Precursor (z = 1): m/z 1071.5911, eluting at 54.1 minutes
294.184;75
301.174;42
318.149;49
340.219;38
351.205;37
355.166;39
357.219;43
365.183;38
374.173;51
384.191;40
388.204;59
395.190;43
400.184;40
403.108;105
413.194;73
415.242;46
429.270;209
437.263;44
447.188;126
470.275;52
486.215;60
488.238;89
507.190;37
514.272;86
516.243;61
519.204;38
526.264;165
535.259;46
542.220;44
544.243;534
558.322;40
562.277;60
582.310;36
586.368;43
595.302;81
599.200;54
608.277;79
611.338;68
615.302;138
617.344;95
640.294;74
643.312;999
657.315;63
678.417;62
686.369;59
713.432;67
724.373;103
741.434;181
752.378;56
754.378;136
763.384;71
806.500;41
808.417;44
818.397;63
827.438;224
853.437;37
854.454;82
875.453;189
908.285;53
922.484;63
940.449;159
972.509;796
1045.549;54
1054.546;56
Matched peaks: y4+ at 429.270, y5+ +E at 558.322, y8+ +PGY at 875.453, y9+ +P at 972.509, b3+ +VPP at 294.184, b4+ +G at 351.205, b5+ +Y at 514.272, b6+ +E at 643.312, b8+ +PI at 853.437, b9-H2O+ at 922.484, parent-NH3+ at 1054.546, int PGY at 318.149, int PGYE at 447.188, int PPGYE at 544.243
Peptide: VPPGYEPISL
Match probability: 0.99
Monoisotopic mass: 1070.5648 Da
Matched intensity: 48%

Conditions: Species of origin: Homo sapiens. Experimental condition: material: pancreatic islets; clinical group: non-diabetic donor; treatment: none (untreated); extract: HLA class I-bound peptides (W6/32 immunoprecipitation). There was no protease digestion in this experiment. For these measurements the instrument was timsTOF SCP.